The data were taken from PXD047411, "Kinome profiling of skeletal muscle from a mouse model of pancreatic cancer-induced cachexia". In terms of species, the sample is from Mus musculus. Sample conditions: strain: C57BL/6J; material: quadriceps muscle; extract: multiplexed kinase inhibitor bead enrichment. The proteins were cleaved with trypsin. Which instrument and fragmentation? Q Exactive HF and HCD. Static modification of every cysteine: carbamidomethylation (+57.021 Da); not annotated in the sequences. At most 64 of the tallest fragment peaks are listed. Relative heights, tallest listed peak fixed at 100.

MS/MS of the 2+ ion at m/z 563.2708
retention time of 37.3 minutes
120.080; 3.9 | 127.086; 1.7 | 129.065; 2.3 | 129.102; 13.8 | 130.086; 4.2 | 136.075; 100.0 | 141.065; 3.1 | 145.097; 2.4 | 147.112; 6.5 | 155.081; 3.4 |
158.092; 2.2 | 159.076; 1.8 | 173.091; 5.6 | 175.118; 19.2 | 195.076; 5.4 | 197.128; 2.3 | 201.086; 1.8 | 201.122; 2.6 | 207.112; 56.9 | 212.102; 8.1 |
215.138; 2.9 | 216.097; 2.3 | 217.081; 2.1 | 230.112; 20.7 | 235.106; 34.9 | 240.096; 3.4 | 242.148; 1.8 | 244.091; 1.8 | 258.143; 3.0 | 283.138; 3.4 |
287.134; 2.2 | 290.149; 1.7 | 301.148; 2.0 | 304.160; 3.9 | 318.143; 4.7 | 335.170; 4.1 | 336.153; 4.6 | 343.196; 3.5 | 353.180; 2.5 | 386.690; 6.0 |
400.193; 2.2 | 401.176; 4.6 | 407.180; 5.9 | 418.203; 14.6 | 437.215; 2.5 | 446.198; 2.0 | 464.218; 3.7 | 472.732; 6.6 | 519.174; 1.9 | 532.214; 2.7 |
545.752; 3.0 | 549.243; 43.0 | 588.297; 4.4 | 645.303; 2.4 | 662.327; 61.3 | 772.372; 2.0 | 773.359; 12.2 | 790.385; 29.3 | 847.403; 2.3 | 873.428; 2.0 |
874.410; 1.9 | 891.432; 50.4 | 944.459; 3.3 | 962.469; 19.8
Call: YATQLMNER
Confidence: high, 99%
Mods: none
Elemental formula: C47H76N14O16S
Bond coverage: 8 of 8
Protein: Nebulin (Neb, G3UWS1)
Position in protein: 185-193
Species: Mus musculus
Observed mass: 1124.527 Da
Order not shown by the fragments: none
Fragment matches:
mz,ion
136.075,imm. Y
662.327,y5
207.112,a2
891.432,y7
549.243,y4
235.106,b2
790.385,y6
230.112,int(TQ)
962.469,y8
175.118,y1
418.203,y3
773.359,y6-NH3
212.102,int(TQ-H2O)
472.732,y8-H2O²⁺
386.690,y6-H2O²⁺
173.091,int(AT)
318.143,b3-H2O
401.176,y3-NH3
336.153,b3
304.160,y2
343.196,int(TQL)
283.138,int(ATQ-H2O)
155.081,int(AT-H2O)
944.459,y8-H2O
532.214,y4-NH3
437.215,y7-H2O²⁺
645.303,y5-NH3
145.097,int(AT-CO)
216.097,int(NE-CO)
287.134,y2-NH3
158.092,y1-NH3
400.193,y3-H2O
301.148,int(ATQ)
873.428,y7-H2O
772.372,y6-H2O
446.198,b4-H2O
874.410,y7-NH3
242.148,int(QL)
244.091,int(NE)